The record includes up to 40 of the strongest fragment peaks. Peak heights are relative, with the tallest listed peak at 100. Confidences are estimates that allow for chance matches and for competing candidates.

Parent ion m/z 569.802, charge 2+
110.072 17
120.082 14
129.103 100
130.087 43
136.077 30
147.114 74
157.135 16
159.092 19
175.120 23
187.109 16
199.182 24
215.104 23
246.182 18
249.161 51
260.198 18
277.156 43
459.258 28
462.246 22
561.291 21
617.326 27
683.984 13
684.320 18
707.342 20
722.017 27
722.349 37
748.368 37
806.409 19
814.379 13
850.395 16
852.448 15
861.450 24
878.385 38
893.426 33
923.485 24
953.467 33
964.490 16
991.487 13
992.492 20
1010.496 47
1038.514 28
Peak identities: 120.082: imm(F); 129.103: y1-H2O; 130.087: y1-NH3; 147.114: y1; 159.092: imm(W); 246.182: y2; 561.291: p-NH3++; 707.342: b7; 806.409: y7; 893.426: b8; 953.467: y8; 964.490: a9; 992.492: b9; 1010.496: y9
Sequence: KGFGESTWVK
Probability correct: 0.99
Runners-up: none in contention
Modifications: none | Chemical formula: C53H79N13O15 | Monoisotopic mass: 1137.5819 Da | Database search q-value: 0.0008 | Precursor neutral mass: 1137.589 Da | Order taken from the database: G4-T7

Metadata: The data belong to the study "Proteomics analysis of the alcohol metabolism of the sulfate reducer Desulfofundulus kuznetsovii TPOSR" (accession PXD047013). Species: Desulfofundulus sp. TPOSR. The protein sample was treated with trypsin for digestion. Instrument: Orbitrap Exploris 480 (fragmentation by HCD).